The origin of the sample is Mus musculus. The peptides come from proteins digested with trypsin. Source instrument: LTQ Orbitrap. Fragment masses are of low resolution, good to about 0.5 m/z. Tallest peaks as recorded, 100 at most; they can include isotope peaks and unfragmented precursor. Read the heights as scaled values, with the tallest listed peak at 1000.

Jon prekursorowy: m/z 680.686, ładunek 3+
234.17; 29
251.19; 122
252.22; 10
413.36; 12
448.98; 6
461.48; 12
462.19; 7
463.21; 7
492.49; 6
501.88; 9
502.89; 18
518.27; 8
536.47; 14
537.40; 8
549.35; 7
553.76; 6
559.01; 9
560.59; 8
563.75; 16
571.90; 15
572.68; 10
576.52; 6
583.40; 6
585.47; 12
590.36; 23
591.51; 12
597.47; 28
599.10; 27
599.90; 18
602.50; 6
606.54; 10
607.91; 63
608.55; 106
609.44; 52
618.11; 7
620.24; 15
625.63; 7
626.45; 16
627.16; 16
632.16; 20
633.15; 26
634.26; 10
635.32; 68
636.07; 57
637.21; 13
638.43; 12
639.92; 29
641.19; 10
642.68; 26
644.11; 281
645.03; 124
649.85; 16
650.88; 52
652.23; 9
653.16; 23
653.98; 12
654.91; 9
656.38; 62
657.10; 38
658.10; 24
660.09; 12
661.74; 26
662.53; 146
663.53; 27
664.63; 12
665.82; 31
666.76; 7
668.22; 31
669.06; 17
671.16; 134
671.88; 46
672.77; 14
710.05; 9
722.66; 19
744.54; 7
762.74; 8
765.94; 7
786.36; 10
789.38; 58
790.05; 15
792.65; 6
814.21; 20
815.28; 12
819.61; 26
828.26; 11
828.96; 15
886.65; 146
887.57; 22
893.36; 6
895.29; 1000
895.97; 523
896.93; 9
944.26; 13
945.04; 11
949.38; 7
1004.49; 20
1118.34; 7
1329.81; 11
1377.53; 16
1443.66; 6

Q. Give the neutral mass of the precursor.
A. 2039.036 Da, found by subtracting 1.00728 from the m/z and multiplying the difference by 3.

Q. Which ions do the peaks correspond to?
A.
1004.49 → y9
665.82 → y12^2 +PNN
789.38 → y14^2 +K[+6.0201]N
895.29 → y16^2 +PD
251.19 → b2 +LH
607.91 → y11-H2O^2
656.38 → y12-H2O^2
886.65 → y16-H2O^2
650.88 → b12-H2O^2

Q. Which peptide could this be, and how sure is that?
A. LHPDK[+6.0201]NPNNPNAHGDFLK[+6.0201]
Reliability: confident
Next best: none in contention

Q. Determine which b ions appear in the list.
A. b2.